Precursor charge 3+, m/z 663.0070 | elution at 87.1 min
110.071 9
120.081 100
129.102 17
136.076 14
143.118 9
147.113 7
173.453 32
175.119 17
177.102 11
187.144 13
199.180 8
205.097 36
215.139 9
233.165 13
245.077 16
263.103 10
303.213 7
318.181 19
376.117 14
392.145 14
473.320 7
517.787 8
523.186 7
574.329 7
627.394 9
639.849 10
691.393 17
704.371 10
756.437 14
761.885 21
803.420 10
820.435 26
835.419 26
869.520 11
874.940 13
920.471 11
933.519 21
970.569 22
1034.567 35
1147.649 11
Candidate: FGLFDEMLTLEAM[Oxidation]AVKR
Reliability: very high
Mods: oxidation on M13
Matched intensity: 82%
Backbone bonds with an ion: 14 of 16
Taxon: Sulfurospirillum multivorans
Peak assignments: immonium F (120.081), y1+ (175.119), a2+ (177.102), internal LT-CO (187.144), b2+ (205.097), internal LT (215.139), internal DE (245.077), internal FD (263.103), y2+ (303.213), b3+ (318.181), internal DEM (376.117), internal FDE (392.145), y4+ (473.320), y9++ (517.787), internal FDEM (523.186), y10++ (574.329), y6-CH4SO+ (627.394), y11++ (639.849), y6+ (691.393), y12++ (704.371), y7-CH4SO+ (756.437), y13++ (761.885), y14-CH4SO++ (803.420), y7+ (820.435), y14++ (835.419), y8-CH4SO+ (869.520), y16++ (920.471), y8+ (933.519), y9-CH4SO+ (970.569), y9+ (1034.567), y10+ (1147.649)

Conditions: The study covers Sulfurospirillum multivorans and Sulfurospirillum cavolei NBRC 109482. Conditions of this sample: material: cells; extract: crude extract, short SDS gel cleanup. Cleavage enzyme: trypsin. The measurements used Orbitrap Fusion as the mass spectrometer and HCD for fragmentation.